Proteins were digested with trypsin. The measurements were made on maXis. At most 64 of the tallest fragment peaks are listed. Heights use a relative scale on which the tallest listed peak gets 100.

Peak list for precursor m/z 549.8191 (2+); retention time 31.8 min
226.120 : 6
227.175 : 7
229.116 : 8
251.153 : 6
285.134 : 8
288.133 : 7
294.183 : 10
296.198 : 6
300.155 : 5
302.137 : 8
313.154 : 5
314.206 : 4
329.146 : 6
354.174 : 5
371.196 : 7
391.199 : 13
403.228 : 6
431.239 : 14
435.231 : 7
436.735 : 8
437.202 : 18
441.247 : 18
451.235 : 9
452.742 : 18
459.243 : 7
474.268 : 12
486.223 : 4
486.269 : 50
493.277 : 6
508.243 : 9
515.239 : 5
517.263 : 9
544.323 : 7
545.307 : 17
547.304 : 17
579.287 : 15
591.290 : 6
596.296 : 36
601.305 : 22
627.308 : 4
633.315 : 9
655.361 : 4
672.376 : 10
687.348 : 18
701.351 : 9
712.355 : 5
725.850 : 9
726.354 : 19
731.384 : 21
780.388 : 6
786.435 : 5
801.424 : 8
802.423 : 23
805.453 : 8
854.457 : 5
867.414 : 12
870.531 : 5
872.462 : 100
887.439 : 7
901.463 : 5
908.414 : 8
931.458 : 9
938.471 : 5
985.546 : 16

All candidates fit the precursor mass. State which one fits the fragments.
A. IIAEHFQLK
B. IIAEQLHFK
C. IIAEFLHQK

B, IIAEQLHFK. Matched fragment ions of the b and y series: 7 for A, 12 for B and 7 for C.

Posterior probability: 99%
Assigned peaks: {"227.175": "b2+", "294.183": "y2+", "329.146": "internal AEQ", "403.228": "b7++", "431.239": "y3+", "436.735": "y7++", "493.277": "y8++", "544.323": "y4+", "655.361": "y5-NH3+", "672.376": "y5+", "801.424": "y6+", "805.453": "b7+", "854.457": "y7-H2O+", "872.462": "y7+", "985.546": "y8+"}